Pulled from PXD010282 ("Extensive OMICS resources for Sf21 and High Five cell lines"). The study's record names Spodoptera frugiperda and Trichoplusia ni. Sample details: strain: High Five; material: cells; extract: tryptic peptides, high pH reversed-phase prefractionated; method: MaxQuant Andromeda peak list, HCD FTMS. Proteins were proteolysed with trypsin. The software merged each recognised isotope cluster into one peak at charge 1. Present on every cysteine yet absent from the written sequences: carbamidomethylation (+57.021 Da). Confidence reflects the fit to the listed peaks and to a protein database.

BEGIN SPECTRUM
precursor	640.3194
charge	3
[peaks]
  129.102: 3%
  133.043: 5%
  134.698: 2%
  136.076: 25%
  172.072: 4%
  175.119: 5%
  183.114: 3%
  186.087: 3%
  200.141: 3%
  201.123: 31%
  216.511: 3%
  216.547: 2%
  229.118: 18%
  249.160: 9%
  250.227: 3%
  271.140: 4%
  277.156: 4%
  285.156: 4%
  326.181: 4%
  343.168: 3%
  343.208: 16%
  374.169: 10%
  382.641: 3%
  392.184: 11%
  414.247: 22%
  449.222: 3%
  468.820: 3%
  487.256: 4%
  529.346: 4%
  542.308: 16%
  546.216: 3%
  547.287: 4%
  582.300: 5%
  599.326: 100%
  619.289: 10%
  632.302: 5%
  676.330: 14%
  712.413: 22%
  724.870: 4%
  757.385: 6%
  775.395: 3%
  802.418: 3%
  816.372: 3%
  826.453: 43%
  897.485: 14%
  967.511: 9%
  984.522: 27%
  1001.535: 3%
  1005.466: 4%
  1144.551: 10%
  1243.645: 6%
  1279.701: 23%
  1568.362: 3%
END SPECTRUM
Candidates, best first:
1) EVYIGNVCSANLGQAPAR [almost certain]
Modifications: only the fixed ones
Monoisotopic mass: 1917.9367 Da
Error: -0.2 ppm
Share of listed intensity explained: 81%
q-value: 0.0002
Source protein: acetyl-CoA C-acetyltransferase (LOC113498020, A0A7E5VZE2)
Organism: Trichoplusia ni
Stretches of unproven order: E1-V2, I4-N6, P16-A17
Assigned peaks: 599.33 [y_6] | 826.45 [y_8] | 201.12 [a_2] | 984.52 [y_10] | 136.08 [Y immonium] | 414.25 [y_4] | 712.41 [y_7] | 229.12 [b_2] | 343.21 [y_3] | 542.31 [y_5] | 897.49 [y_9] | 676.33 [b_6] | 392.18 [b_3] | 374.17 [b_3-H2O] | 1144.55 [y_11] | 967.51 [y_10-NH3] | 249.16 [YI-CO internal] | 757.39 [b_7-H2O] | 133.04 [C(cam) immonium] | 175.12 [y_1] | 582.30 [y_6-NH3] | 326.18 [y_3-NH3] | 277.16 [YI internal] | 487.26 [b_4-H2O] | 172.07 [GN internal] | 285.16 [IGN internal] | 271.14 [GNV internal] | 775.40 [b_7] | 186.09 [AN internal]